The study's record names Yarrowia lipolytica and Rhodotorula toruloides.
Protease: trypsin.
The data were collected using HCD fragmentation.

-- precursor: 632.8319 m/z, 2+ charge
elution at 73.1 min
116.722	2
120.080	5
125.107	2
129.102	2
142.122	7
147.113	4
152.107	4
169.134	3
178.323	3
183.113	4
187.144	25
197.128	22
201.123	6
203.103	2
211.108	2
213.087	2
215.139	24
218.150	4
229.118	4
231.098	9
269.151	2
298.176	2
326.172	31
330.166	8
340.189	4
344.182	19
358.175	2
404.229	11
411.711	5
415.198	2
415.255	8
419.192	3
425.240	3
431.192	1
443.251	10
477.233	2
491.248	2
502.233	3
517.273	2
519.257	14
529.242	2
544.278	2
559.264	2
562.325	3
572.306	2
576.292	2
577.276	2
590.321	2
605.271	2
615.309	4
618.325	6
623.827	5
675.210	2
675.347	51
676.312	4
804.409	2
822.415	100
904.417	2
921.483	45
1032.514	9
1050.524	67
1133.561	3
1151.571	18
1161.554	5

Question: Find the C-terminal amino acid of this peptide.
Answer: Lysine, K.

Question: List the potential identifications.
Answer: LTEVFGVDWAK - very high, 99%

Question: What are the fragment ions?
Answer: y1 (147.11), y2 (218.15), y3 (404.23), y4 (519.26), y5 (618.33), y6 (675.35), y7 (822.42), y7++ (411.71), y8 (921.48), y9 (1050.52), y10 (1151.57), y10++ (576.29), b2 (215.14), b3 (344.18), b4 (443.25), b5 (590.32), y1-H2O (129.10), y2-NH3 (201.12), y4-NH3 (502.23), y7-H2O (804.41), y9-H2O (1032.51), y10-H2O (1133.56), b2-H2O (197.13), b3-H2O (326.17), b4-H2O (425.24), b5-H2O (572.31), a2 (187.14), a4 (415.26), a5 (562.33), precursor-H2O++ (623.83), int(TE-CO) (203.10), int(EV-H2O) (211.11), int(TE-H2O) (213.09), int(EV) (229.12), int(TE) (231.10), int(TEV) (330.17), int(FGVD) (419.19), int(TEVF) (477.23), imm(F) (120.08)